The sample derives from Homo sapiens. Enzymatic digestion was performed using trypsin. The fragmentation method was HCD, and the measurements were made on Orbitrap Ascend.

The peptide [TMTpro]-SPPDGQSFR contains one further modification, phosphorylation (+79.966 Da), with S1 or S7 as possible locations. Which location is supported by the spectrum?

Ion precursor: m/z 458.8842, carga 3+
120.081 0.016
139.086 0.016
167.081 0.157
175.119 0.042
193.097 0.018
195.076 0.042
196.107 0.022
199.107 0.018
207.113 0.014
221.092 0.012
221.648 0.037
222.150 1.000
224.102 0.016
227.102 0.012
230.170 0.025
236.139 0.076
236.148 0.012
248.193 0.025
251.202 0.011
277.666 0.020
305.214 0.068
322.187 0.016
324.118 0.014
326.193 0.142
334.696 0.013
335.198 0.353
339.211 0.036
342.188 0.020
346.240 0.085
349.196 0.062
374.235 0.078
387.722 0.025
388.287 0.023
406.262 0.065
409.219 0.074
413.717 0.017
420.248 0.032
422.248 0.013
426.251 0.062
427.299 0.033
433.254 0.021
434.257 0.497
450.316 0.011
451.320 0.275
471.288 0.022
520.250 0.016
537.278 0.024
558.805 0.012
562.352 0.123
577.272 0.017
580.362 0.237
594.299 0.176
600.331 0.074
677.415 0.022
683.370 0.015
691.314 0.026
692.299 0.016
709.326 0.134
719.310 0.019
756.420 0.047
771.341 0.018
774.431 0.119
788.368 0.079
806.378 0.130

The location is S1: [TMTpro]-S[Phospho]PPDGQSFR. Ion(s) y5 at 594.299, y6 at 709.326 and y7 at 806.378: match for S1, no match for S7.

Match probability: 99%
Fragment assignments: 120.081 is F immonium; 175.119 is y1; 196.107 is y3-H2O 2+; 305.214 is intact tag; 322.187 is y2; 409.219 is y3; 471.288 is b2-H3PO4; 520.250 is y4-NH3; 537.278 is y4; 577.272 is y5-NH3; 594.299 is y5; 683.370 is b4-H3PO4; 691.314 is y6-H2O; 692.299 is y6-NH3; 709.326 is y6; 788.368 is y7-H2O; 806.378 is y7